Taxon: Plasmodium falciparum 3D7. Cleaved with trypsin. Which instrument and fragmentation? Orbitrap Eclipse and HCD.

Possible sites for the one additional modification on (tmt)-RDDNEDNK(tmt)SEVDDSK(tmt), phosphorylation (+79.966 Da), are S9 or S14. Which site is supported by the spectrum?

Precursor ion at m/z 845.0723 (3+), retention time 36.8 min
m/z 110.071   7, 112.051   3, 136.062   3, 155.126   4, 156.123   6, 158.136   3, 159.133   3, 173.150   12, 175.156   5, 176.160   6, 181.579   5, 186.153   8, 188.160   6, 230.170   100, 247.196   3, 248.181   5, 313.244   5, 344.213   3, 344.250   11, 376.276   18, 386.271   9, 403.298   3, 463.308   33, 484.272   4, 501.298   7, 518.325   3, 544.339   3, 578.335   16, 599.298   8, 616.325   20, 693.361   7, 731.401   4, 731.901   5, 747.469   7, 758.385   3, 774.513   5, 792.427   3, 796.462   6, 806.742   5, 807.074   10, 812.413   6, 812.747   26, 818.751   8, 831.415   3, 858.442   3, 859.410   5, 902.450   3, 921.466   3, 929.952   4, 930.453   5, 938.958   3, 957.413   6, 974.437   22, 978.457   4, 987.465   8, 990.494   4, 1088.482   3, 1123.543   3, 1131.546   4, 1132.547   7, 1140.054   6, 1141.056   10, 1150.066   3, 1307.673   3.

(tmt)-RDDNEDNK(tmt)S(ph)EVDDSK(tmt), modified at S9. The modification must be on S9, not on S14, to fit y2 at 463.308, y3 at 578.335 and y4 at 693.361.

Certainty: confident
Interpreted peaks: whole tag = 230.170, y2 = 463.308, b6 = 974.437, b3 = 616.325, y1 = 376.276, y3 = 578.335, b1 = 386.271, b3-NH3 = 599.298, y4 = 693.361, b2 = 501.298, b6-NH3 = 957.413, parent-H3PO4^3 = 812.413, y9-H3PO4^2+i = 731.901, b5 = 859.410, y7-H3PO4 = 990.494, y9-H3PO4^2 = 731.401, b2-NH3 = 484.272, y6 = 921.466, y5 = 792.427, a5 = 831.415, b7 = 1088.482